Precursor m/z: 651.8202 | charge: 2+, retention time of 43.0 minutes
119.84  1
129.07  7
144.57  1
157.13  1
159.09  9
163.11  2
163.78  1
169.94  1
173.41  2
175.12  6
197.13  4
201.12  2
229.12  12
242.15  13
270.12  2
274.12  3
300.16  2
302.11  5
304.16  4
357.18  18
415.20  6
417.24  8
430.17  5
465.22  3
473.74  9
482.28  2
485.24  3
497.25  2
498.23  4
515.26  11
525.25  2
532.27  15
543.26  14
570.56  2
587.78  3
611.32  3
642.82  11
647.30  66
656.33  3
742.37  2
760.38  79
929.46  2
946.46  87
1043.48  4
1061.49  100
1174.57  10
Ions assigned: y1 = 175.12 | y2 = 304.16 | y3 = 417.24 | y4 = 532.27 | y5 = 647.30 | y6 = 760.38 | y7 = 946.46 | y7^2 = 473.74 | y8 = 1061.49 | y9 = 1174.57 | y9^2 = 587.78 | b2 = 129.07 | b3 = 242.15 | b4 = 357.18 | b5 = 543.26 | b6 = 656.33 | y6-H2O = 742.37 | y7-NH3^2 = 465.22 | y8-H2O = 1043.48 | b5-H2O = 525.25 | a5 = 515.26 | p-H2O^2 = 642.82 | int(LN[Deamidated]-CO) = 201.12 | int(LN[Deamidated]) = 229.12 | int(N[Deamidated]W-CO) = 274.12 | int(N[Deamidated]W) = 302.11 | int(LN[Deamidated]W) = 415.20 | immonium W = 159.09
ID: GALN[Deamidated]WLDDIER
Estimated confidence: 99%
Lower-ranked matches: none in contention
Mods: deamidation on N4 | Elemental formula: C57H87N15O20 | Calculated monoisotopic mass: 1301.6252 Da | Precursor mass error: +0.5 ppm | Intensity explained: 93% | Backbone bonds with an ion: 9 of 10 | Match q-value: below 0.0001 | From protein: Ubiquinone biosynthesis O-methyltransferase (ubiG2, A0A0D8FUY8) | Residues: 126-136 | Measured neutral mass: 1301.626 Da

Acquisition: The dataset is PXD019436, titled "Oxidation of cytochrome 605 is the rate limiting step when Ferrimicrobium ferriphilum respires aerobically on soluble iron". The sample under study is from Ferrimicrobium acidiphilum DSM 19497. Conditions of this sample: strain: DSM 19497; material: cells. Peptides were generated by digestion with trypsin. Acquired on Orbitrap Fusion with HCD.